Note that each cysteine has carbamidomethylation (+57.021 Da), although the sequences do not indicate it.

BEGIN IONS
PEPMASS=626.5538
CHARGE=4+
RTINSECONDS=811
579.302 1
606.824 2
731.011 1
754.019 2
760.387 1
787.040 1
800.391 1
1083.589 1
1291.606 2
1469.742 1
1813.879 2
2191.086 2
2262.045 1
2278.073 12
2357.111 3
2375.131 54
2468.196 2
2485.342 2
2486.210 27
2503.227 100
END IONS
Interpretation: KPSYGRSEEQEEGYRKPSYGR, probability 90%
Modifications: none
Precursor error: -1.1 ppm
Intensity explained: 82%
Bond coverage: 7 of 20
Source protein: Uncharacterized protein At5g39570 (At5g39570, Q9FKA5)
Organism: Arabidopsis thaliana
Precursor neutral mass: 2502.186 Da
Peak assignments: 579.30 (y(5)), 606.82 (y(10)(2+)), 731.01 (y(18)(3+)), 1083.59 (y(9)), 1291.61 (b(11)), 1469.74 (y(12)), 2191.09 (y(18)), 2278.07 (y(19)), 2357.11 (y(20)-H2O), 2375.13 (y(20)), 2503.23 (prec)

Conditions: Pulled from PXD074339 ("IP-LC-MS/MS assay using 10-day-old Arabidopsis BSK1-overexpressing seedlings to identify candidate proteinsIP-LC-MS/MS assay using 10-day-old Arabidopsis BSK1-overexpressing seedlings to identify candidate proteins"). organism=Arabidopsis thaliana. Conditions of this sample: material: seedlings; time: 10 days; extract: anti-GFP immunoprecipitation. Peptides were produced with trypsin as the protease. The measurements used timsTOF Pro as the mass spectrometer and CID for fragmentation.